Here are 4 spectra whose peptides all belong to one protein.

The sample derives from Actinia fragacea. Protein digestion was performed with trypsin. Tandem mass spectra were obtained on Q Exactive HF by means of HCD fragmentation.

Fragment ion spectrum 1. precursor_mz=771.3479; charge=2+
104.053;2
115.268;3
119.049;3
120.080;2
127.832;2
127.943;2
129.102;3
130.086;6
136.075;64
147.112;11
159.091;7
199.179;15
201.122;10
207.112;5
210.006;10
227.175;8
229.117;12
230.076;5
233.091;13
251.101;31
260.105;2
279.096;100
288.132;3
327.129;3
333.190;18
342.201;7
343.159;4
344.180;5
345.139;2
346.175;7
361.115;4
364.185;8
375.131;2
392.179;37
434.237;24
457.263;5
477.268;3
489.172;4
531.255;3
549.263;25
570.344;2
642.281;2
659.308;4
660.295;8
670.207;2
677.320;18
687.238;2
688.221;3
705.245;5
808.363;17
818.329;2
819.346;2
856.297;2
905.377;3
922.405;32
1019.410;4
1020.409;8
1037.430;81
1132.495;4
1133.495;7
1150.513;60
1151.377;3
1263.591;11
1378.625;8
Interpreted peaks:
  147.112 y1+ +K
  333.190 y2+ +W
  434.237 y3+ +T
  549.263 y4+ +D
  677.320 y5+ +Q
  808.363 y6+ +M
  922.405 y7+ +N
  1037.430 y8+ +D
  1150.513 y9+ +L
  1263.591 y10+ +I
  1378.625 y11+ +D
  279.096 b2+ +YD
  392.179 b3+ +I
  129.102 y1-H2O+
  130.086 y1-NH3+
  531.255 y4-H2O+
  659.308 y5-H2O+
  660.295 y5-NH3+
  905.377 y7-NH3+
  1019.410 y8-H2O+
  1020.409 y8-NH3+
  1132.495 y9-H2O+
  1133.495 y9-NH3+
  251.101 a2+
  364.185 a3+
  199.179 internal-IL-CO
  201.122 internal-DI-CO
  227.175 internal-IL
  229.117 internal-DI
  230.076 internal-DN
  260.105 internal-MQ
  288.132 internal-TW
  327.129 internal-QDT-H2O
  342.201 internal-DIL
  343.159 internal-LDN
  345.139 internal-QDT
  361.115 internal-DNM
  375.131 internal-MQD
  489.172 internal-DNMQ
  104.053 imm. M
  136.075 imm. Y
  159.091 imm. W
Sequence: YDILDNMQDTWK [high]

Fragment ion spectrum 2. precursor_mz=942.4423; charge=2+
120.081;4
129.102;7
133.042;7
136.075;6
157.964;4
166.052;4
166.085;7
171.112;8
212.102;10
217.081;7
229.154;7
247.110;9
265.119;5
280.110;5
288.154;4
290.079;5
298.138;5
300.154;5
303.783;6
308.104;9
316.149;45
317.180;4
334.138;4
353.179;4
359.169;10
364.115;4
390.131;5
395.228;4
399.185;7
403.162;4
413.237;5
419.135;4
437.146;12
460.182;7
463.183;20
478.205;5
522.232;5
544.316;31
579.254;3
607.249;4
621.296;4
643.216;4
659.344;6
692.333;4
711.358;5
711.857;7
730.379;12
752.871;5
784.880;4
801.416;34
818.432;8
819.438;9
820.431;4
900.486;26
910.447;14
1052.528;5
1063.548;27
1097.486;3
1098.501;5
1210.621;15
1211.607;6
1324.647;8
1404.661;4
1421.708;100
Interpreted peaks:
  544.316 y5+
  659.344 y6+ +D
  730.379 y7+ +A
  801.416 y8+ +A
  900.486 y9+ +V
  1063.548 y10+ +Y
  1210.621 y11+ +F
  1324.647 y12+ +N
  1421.708 y13+ +P
  711.358 y13++
  784.880 y14++ +M(ox)
  217.081 b2+ +TD
  316.149 b3+ +V
  463.183 b4+ +M(ox)
  298.138 b3-H2O+
  399.185 b4-CH4SO+
  288.154 a3+
  910.447 p-CH4SO++
  171.112 internal-VA
  212.102 internal-PN
  247.110 internal-VM(ox)
  359.169 internal-PNF
  522.232 internal-PNFY
  621.296 internal-PNFYV
  692.333 internal-PNFYVA
  120.081 imm. F
  136.075 imm. Y
  711.857 y13++ iso1
Sequence: TDVM(ox)PNFYVAADGLQAR [fairly high]

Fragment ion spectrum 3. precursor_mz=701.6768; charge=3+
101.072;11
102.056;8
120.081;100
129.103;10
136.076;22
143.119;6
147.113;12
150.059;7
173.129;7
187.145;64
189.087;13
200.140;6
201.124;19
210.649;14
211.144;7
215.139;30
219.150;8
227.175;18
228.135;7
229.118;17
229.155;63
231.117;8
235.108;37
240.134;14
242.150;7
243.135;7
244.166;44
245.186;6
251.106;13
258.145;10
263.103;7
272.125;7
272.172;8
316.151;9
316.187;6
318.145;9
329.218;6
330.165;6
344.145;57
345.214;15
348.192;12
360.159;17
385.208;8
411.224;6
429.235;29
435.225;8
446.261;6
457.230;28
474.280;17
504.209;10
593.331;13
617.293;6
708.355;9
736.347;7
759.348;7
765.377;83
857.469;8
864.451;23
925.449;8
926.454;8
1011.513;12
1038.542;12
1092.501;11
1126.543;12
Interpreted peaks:
  147.113 y1+ +K
  244.166 y2+ +P
  345.214 y3+ +T
  446.261 y4+ +T
  593.331 y5+ +F
  708.355 y6+ +D
  765.377 y7+ +G
  864.451 y8+ +V
  1011.513 y9+ +F
  1126.543 y10+ +D
  215.139 b2+ +TI
  316.187 b3+ +T
  1092.501 b11+
  129.103 y1-H2O+
  429.235 y4-NH3+
  385.208 b4-H2O+
  759.348 b8-H2O+
  187.145 a2+
  173.129 internal-SL-CO
  189.087 internal-TS
  201.124 internal-SL
  229.118 internal-LD
  235.108 internal-DF-CO
  263.103 internal-DF
  272.125 internal-VGD
  316.151 internal-SLD
  330.165 internal-ESL
  102.056 imm. E
  120.081 imm. F
Sequence: TITSTSGESLDFVGDFTTPK [high]

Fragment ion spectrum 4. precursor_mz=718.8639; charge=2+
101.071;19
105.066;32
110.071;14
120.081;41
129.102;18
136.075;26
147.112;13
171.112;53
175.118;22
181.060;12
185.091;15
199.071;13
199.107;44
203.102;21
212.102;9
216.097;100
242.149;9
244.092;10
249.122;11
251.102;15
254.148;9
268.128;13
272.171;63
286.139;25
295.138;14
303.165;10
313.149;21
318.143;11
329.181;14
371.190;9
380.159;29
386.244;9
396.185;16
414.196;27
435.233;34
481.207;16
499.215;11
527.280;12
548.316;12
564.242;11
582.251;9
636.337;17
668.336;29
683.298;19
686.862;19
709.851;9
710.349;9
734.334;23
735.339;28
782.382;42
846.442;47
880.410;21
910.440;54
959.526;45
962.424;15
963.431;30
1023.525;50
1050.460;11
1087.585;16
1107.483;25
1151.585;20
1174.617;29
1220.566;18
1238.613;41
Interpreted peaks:
  175.118 y1+ +R
  272.171 y2+ +P
  435.233 y3+ +Y
  548.316 y4+ +I
  782.382 y6+ +SM(ox)
  910.440 y7+ +Q
  1023.525 y8+ +L
  1151.585 y9+ +Q
  1238.613 y10+ +S
  668.336 y11++ +P
  199.107 b2+ +TP
  286.139 b3+ +S
  414.196 b4+ +Q
  527.280 b5+ +L
  846.442 y7-CH4SO+
  959.526 y8-CH4SO+
  1087.585 y9-CH4SO+
  1174.617 y10-CH4SO+
  636.337 y11-CH4SO++
  268.128 b3-H2O+
  396.185 b4-H2O+
  171.112 a2+
  686.862 p-CH4SO++
  709.851 p-H2O++
  710.349 p-NH3++
  185.091 internal-PS
  216.097 internal-SQ
  242.149 internal-QL
  295.138 internal-PSQ-H2O
  313.149 internal-PSQ
  329.181 internal-SQL
  101.071 imm. Q
  136.075 imm. Y
Sequence: TPSQLQSM(ox)IYPR [high]

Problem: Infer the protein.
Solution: beta-N-acetylhexosaminidase (LOC116300351, A0A6P8IF06, Actinia tenebrosa).